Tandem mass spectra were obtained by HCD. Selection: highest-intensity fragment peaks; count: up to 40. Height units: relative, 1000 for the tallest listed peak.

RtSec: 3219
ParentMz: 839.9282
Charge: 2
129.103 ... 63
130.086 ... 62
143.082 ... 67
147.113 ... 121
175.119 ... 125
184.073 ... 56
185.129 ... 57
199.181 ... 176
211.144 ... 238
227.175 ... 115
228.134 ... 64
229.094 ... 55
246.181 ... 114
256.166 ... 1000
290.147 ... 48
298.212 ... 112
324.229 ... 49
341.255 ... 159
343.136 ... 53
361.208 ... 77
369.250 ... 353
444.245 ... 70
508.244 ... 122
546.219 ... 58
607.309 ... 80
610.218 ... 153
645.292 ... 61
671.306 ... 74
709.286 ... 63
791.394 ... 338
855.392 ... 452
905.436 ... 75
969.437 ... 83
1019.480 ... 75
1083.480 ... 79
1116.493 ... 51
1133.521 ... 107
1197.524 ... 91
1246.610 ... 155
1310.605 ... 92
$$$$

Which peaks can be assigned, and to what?
y1-H2O 129.103
y1-NH3 130.086
b2 143.082
y1 147.113
internal-AI 185.129
internal-II-CO 199.181
internal-II 227.175
internal-LN 228.134
internal-NN 229.094
y2 246.181
b3 256.166
internal-AII 298.212
a4 341.255
internal-NNN 343.136
y3 361.208
b4 369.250
y4-CH4SO 444.245
y4 508.244
y5-CH4SO 607.309
internal-PSYM(+15.99)D 610.218
y5 671.306
internal-PSYM(+15.99)DV 709.286
y7-CH4SO 791.394
y7 855.392
y8-CH4SO 905.436
y8 969.437
y9-CH4SO 1019.480
y9 1083.480
y10-CH4SO 1133.521
y10 1197.524
y11-CH4SO 1246.610
y11 1310.605

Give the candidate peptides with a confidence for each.
1) AAIILNNNPSYM(+15.99)DVK (99%)

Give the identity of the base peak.
The peak at m/z 256.166 is b3: the first 3 residues (AAI), charge 1+.

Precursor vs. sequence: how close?
The calculated m/z equals 839.9271; accordingly, the error equals +1.3 ppm.

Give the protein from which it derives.
Microsomal triglyceride transfer protein large subunit (MTTP, P55157), residues 544 to 558.

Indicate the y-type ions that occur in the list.
y1, y2, y3, y4, y5, y7, y8, y9, y10 and y11.